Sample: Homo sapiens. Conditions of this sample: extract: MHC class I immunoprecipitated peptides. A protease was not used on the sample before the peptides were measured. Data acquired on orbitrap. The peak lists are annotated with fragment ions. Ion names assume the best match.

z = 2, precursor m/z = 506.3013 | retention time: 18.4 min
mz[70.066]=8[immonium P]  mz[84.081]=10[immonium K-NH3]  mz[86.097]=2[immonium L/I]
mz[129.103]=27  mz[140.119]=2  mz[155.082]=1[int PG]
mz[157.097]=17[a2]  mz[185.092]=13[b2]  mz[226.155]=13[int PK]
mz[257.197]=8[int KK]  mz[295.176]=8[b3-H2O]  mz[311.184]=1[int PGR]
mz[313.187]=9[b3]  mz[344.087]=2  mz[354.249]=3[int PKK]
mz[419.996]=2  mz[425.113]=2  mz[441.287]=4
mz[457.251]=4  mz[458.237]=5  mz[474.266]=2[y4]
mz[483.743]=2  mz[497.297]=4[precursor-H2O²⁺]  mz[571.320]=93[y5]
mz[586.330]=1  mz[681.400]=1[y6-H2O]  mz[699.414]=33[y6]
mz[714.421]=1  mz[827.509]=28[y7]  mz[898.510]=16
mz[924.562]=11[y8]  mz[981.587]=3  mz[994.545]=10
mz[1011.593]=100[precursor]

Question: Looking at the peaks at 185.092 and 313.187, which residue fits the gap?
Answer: The peaks are 128.095 apart, matching lysine (K) with residue mass 128.095.

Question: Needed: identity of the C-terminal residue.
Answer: Leucine or isoleucine (L/I)

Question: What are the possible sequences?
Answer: SPKKPGREI [confident, 99%]

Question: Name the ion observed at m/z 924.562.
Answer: m/z 924.562 is identified as y8, representing the last 8 residues (PKKPGREI), charge 1+.

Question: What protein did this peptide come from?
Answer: Tubulin-specific chaperone E (TBCE, Q15813), residues 495 to 503.

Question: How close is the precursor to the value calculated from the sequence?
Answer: Taking 506.3009 as the calculated m/z, the error equals +0.8 ppm.

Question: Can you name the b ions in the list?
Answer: b2 and b3.